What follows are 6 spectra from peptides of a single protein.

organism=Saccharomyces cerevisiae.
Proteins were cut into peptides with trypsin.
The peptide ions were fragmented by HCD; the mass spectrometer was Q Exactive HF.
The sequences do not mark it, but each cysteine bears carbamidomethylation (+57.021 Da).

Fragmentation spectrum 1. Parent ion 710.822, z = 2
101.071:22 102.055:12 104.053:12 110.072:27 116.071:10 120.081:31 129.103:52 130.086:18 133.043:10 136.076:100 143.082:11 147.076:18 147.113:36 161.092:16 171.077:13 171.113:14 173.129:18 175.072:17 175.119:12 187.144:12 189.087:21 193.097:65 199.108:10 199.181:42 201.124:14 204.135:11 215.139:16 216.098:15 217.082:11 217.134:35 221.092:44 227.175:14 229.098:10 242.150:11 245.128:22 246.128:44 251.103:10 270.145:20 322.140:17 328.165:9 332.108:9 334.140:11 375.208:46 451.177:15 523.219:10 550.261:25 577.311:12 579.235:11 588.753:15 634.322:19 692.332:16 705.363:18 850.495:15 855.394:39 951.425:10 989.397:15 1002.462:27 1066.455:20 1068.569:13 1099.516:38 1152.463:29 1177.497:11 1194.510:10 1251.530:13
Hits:
1. GYTPFYDTTPMK [90%]
What each peak is:
136.08,Imm-Y
193.10,a2
129.10,y1-H2O
375.21,y3
221.09,b2
855.39,y7
1099.52,y9
147.11,y1
120.08,Imm-F
1002.46,y8
550.26,y9²⁺
130.09,y1-NH3
322.14,b3
692.33,y6
104.05,Imm-M
523.22,internal-PFYD

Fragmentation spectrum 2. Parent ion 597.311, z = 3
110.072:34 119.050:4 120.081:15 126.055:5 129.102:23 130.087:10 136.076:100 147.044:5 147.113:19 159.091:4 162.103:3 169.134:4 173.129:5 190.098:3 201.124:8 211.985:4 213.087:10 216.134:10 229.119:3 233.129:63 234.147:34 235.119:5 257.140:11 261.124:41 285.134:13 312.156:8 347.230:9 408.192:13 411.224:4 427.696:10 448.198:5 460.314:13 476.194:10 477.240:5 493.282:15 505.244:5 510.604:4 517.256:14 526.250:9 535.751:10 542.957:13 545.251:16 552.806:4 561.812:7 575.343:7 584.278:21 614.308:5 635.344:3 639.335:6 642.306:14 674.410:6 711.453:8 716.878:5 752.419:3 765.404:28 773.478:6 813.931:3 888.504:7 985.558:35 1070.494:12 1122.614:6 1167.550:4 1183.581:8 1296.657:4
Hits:
1. YPPYFHPDVVDLLSK [99%]
What each peak is:
136.08,Imm-Y
233.13,a2
261.12,b2
985.56,y9
234.15,y2
110.07,Imm-H
765.40,y13²⁺
129.10,y1-H2O
147.11,y1
545.25,internal-PYFH
493.28,y9²⁺
120.08,Imm-F
642.31,internal-PPYFH
542.96,y14³⁺
285.13,internal-FH
408.19,internal-PYF
460.31,y4
257.14,internal-FH-CO
130.09,y1-NH3
216.13,y2-H2O
213.09,internal-PD
526.25,internal-PDVVD
347.23,y3
201.12,internal-LS
312.16,internal-PDV
575.34,y5
561.81,y10²⁺
888.50,y8
674.41,y6
773.48,y7
639.34,internal-PDVVDL
1122.61,y10
716.88,y12²⁺
448.20,internal-YFH
173.13,internal-LS-CO
235.12,internal-HP
505.24,internal-PPYF
510.60,y13³⁺
411.22,internal-PDVV
552.81,y10-H2O²⁺
635.34,y11²⁺
813.93,y14²⁺
229.12,internal-DL

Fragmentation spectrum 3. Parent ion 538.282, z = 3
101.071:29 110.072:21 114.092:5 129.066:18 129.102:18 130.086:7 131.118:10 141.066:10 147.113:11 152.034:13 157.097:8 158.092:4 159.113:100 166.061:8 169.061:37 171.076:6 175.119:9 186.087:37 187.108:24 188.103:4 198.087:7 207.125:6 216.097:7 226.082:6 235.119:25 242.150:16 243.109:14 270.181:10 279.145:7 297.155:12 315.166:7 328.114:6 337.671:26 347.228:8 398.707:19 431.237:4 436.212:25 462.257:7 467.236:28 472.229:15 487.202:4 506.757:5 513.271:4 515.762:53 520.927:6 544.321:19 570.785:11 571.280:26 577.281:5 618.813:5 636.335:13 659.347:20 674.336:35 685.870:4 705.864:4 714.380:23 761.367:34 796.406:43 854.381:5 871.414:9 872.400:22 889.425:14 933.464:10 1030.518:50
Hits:
1. GQGVLQPHHDLQQR [99%]
What each peak is:
515.76,y8²⁺
1030.52,y8
796.41,y6
186.09,b2
169.06,b2-NH3
101.07,Imm-Q
467.24,y7²⁺
571.28,y9-NH3²⁺
235.12,internal-PH
714.38,y12²⁺
110.07,Imm-H
659.35,y5
398.71,y6²⁺
544.32,y4
129.10,internal-GV-CO
242.15,internal-LQ
243.11,b3
636.34,y10²⁺
570.79,y9-H2O²⁺
270.18,internal-GVL
933.46,y7
175.12,y1
157.10,internal-GV
207.13,internal-PH-CO
226.08,b3-NH3
506.76,y8-H2O²⁺
487.20,internal-PHHD
158.09,a2
431.24,y3
705.86,y12-NH3²⁺
685.87,y11²⁺

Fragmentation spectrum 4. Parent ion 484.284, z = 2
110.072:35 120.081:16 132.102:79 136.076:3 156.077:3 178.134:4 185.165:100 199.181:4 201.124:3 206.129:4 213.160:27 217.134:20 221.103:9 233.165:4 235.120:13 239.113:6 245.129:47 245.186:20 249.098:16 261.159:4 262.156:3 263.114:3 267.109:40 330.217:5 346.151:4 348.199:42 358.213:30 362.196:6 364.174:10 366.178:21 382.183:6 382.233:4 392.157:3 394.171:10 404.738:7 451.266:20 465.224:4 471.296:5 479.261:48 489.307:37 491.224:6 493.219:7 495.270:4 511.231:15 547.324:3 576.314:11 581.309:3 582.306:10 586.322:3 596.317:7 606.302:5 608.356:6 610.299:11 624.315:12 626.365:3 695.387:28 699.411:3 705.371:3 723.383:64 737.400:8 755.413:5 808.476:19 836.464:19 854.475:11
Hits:
1. LVEHPFLI [99%]
What each peak is:
185.17,a2
132.10,y1
723.38,b6
479.26,b4
245.13,internal-PF
267.11,internal-EH
489.31,y4
110.07,Imm-H
358.21,internal-PFL
695.39,a6
213.16,b2
366.18,internal-VEH
245.19,y2
217.13,internal-PF-CO
451.27,a4
836.46,b7
808.48,a7
120.08,Imm-F
249.10,internal-EH-H2O
511.23,internal-EHPF
235.12,internal-HP
576.31,b5
854.48,y7
737.40,y6-H2O
239.11,internal-EH-CO
362.20,b6²⁺
755.41,y6
471.30,y4-H2O
261.16,internal-FL
495.27,internal-HPFL
233.17,internal-FL-CO
626.37,y5
705.37,b6-H2O

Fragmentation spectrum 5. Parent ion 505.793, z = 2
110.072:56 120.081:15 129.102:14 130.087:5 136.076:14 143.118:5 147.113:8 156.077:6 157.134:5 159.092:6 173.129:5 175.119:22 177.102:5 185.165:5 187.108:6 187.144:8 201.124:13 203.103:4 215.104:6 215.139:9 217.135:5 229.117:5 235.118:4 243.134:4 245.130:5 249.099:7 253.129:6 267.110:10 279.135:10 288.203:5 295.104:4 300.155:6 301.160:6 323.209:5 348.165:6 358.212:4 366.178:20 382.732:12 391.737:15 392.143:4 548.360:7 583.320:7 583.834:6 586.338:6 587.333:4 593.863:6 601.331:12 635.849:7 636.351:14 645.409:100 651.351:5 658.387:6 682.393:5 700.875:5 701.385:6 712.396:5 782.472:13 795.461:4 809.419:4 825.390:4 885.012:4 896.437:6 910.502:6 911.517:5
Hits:
1. VEHPFLIR [99%]
What each peak is:
645.41,y5
110.07,Imm-H
175.12,y1
366.18,b3
391.74,y6²⁺
120.08,Imm-F
201.12,a2
782.47,y6
267.11,internal-EH
548.36,y4
249.10,internal-EH-H2O
348.17,b3-H2O
229.12,b2
245.13,internal-PF
288.20,y2
911.52,y7
323.21,y5²⁺
217.14,internal-PF-CO
235.12,internal-HP
358.21,internal-PFL

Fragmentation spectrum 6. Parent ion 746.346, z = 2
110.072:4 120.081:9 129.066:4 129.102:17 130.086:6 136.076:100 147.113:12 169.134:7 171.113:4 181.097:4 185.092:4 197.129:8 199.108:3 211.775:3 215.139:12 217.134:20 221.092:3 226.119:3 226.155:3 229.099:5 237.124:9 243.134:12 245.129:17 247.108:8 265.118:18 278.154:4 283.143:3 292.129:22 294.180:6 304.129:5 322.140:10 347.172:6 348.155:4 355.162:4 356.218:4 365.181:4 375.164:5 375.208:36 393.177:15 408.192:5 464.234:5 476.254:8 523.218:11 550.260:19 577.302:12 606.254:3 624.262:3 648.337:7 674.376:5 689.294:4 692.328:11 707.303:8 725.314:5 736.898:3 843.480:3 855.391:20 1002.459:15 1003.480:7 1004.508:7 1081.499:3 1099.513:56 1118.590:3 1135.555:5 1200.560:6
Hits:
1. AGYTPFYDTTPMK [99%]
What each peak is:
136.08,Imm-Y
1099.51,y9
375.21,y3
292.13,b3
855.39,y7
217.13,internal-PF-CO
550.26,y9²⁺
265.12,internal-YT
129.10,y1-H2O
245.13,internal-PF
393.18,b4
1002.46,y8
147.11,y1
577.30,y5
523.22,internal-PFYD
692.33,y6
322.14,internal-GYT
120.08,Imm-F
237.12,internal-YT-CO
476.25,y4
247.11,internal-YT-H2O
1200.56,y10
130.09,y1-NH3
304.13,internal-GYT-H2O
725.31,internal-PFYDTT
229.10,internal-PM
375.16,b4-H2O
408.19,internal-PFY
278.15,y2
129.07,b2
181.10,internal-TP-H2O
171.11,internal-TP-CO
365.18,a4
199.11,internal-TP
624.26,internal-PFYDT
1081.50,y9-H2O
221.09,internal-GY

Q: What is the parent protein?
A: cAMP-dependent protein kinase type 2 (TPK2, P06245).

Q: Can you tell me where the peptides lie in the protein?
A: GQGVLQPHHDLQQR (24-37), LVEHPFLI (124-131), VEHPFLIR (125-132), AGYTPFYDTTPMK (260-272), GYTPFYDTTPMK (261-272), YPPYFHPDVVDLLSK (284-298).

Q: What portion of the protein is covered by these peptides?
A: They cover 51 of 380 residues (13%).